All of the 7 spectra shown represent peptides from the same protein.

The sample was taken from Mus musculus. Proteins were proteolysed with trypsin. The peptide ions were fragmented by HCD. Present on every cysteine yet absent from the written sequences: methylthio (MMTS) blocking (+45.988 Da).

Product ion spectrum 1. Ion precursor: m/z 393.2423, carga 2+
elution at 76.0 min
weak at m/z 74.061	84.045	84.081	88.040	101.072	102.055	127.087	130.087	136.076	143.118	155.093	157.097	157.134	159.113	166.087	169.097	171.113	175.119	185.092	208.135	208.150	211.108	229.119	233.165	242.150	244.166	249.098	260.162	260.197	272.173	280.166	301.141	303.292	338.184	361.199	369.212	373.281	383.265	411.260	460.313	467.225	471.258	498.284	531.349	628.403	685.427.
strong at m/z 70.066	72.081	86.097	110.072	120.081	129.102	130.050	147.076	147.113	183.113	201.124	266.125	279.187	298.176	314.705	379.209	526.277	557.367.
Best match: EVPSLLK (95%)
Explained peaks: 147.113 y1, 260.197 y2, 373.281 y3, 460.313 y4, 557.367 y5, 279.187 y5^2+, 229.119 b2, 129.102 y1-H2O, 130.087 y1-NH3, 211.108 b2-H2O, 102.055 a1, 201.124 a2, 298.176 a3, 157.097 int(PS-CO), 185.092 int(PS), 411.260 int(PSLL), 70.066 immonium P, 72.081 immonium V, 84.045 immonium E-H2O, 84.081 immonium K-NH3, 86.097 immonium L/I

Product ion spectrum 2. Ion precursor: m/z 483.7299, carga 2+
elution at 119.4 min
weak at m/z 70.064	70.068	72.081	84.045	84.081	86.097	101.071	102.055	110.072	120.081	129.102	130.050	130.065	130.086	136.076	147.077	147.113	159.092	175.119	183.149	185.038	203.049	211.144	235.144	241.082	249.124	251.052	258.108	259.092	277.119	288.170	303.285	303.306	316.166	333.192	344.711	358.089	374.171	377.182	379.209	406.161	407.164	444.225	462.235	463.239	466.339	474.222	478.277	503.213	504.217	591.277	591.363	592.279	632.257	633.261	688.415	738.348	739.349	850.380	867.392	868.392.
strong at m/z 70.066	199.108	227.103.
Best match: ECPIVGFR (98%)
Explained peaks: 175.119 y1, 379.209 y3, 478.277 y4, 591.363 y5, 688.415 y6, 344.711 y6^2+, 358.089 b3-H2O, 102.055 a1, 251.052 a2, 70.066 immonium P, 72.081 immonium V, 84.045 immonium E-H2O, 86.097 immonium L/I, 120.081 immonium F

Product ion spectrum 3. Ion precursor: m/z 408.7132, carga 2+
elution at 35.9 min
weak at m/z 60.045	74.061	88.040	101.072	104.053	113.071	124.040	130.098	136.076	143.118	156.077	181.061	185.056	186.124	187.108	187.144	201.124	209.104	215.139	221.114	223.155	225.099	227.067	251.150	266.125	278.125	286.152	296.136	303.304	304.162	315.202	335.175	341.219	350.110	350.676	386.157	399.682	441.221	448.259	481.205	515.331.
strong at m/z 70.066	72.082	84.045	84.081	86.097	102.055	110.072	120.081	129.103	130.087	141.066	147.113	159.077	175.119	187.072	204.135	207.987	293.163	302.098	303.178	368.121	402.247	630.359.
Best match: GEDLVQR (98%)
Explained peaks: 175.119 y1, 303.178 y2, 402.247 y3, 515.331 y4, 630.359 y5, 187.072 b2, 302.098 b3, 286.152 y2-NH3, 159.077 a2, 341.219 int(LVQ), 72.082 immonium V, 84.045 immonium E-H2O, 86.097 immonium L/I, 88.040 immonium D, 101.072 immonium Q, 102.055 immonium E

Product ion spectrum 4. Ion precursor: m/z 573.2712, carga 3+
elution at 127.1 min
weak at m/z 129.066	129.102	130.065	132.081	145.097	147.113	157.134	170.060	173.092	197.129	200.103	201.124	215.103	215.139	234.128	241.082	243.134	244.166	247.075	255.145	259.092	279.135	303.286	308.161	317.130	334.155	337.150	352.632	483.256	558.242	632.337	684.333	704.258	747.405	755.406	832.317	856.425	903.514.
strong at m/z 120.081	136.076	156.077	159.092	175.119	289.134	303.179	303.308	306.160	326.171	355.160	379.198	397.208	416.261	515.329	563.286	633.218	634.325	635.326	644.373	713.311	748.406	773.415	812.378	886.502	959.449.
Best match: MDEEQAQIEEVLQR (99%)
Explained peaks: 175.119 y1, 303.179 y2, 416.261 y3, 515.329 y4, 644.373 y5, 773.415 y6, 886.502 y7, 247.075 b2, 633.218 b5, 704.258 b6, 832.317 b7, 755.406 y6-H2O

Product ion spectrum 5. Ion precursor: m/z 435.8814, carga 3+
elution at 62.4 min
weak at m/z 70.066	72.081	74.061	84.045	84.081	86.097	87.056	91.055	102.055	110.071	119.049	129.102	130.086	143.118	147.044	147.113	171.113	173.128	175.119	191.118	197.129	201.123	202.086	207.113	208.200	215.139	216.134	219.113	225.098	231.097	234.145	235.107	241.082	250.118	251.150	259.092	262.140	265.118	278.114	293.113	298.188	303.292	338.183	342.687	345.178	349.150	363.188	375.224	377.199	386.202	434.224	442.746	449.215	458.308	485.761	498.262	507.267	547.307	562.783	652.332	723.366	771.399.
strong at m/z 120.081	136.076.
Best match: YEELSHLAESK (99%)
Explained peaks: 147.113 y1, 74.061 y1^2+, 234.145 y2, 363.188 y3, 434.224 y4, 547.307 y5, 342.687 y6^2+, 771.399 y7, 386.202 y7^2+, 442.746 y8^2+, 507.267 y9^2+, 293.113 b2, 129.102 y1-H2O, 130.086 y1-NH3, 216.134 y2-H2O, 345.178 y3-H2O, 377.199 y7-H2O^2+, 498.262 y9-H2O^2+, 562.783 y10-H2O^2+, 265.118 a2, 173.128 int(LS-CO), 201.123 int(LS), 225.098 int(SH), 231.097 int(EE-CO), 241.082 int(EE-H2O), 251.150 int(HL), 259.092 int(EE), 338.183 int(LSH), 84.045 immonium E-H2O, 84.081 immonium K-NH3, 86.097 immonium L/I, 102.055 immonium E, 110.071 immonium H, 136.076 immonium Y

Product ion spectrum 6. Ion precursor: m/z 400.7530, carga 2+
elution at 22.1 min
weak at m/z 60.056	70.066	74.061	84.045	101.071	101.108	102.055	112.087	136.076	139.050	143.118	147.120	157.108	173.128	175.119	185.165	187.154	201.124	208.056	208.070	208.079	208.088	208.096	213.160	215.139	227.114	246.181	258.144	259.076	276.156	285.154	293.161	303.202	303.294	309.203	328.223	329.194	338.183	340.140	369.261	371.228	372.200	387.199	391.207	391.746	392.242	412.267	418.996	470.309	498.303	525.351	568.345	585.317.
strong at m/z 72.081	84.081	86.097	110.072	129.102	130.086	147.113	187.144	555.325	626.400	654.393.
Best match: RVLEGVK (90%)
Explained peaks: 147.113 y1, 246.181 y2, 303.202 y3, 369.261 b3, 498.303 b4, 555.325 b5, 654.393 b6, 129.102 y1-H2O, 130.086 y1-NH3, 470.309 a4, 626.400 a6, 391.746 precursor-H2O^2+, 392.242 precursor-NH3^2+, 185.165 int(VL-CO), 213.160 int(VL), 72.081 immonium V, 84.045 immonium E-H2O, 84.081 immonium K-NH3, 86.097 immonium L/I, 101.108 immonium K, 102.055 immonium E, 112.087 immonium R-NH3

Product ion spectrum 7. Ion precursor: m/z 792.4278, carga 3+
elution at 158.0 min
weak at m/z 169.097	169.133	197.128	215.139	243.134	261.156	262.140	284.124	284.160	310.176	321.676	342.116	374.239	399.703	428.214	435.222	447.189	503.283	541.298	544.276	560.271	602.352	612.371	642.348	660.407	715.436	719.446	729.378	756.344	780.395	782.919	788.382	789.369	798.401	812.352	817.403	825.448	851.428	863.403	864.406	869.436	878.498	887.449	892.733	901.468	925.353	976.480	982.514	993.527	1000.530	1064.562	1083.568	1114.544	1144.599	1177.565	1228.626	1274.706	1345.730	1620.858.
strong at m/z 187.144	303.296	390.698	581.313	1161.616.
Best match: TIPVSSGITSSALPADYLVEINK (99%)
Explained peaks: 261.156 y2, 374.239 y3, 503.283 y4, 602.352 y5, 715.436 y6, 878.498 y7, 993.527 y8, 1064.562 y9, 1161.616 y10, 581.313 y10^2+, 1274.706 y11, 1345.730 y12, 1620.858 y15, 215.139 b2, 642.348 b7, 1144.599 y10-NH3, 197.128 b2-H2O, 1083.568 b12-H2O, 187.144 a2, 169.097 int(PA), 243.134 int(EI), 284.124 int(PAD), 284.160 int(PVS), 428.214 int(PVSSG), 447.189 int(PADY), 541.298 int(PVSSGI), 560.271 int(PADYL)

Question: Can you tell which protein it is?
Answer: Utrophin (Utrn, E9Q6R7).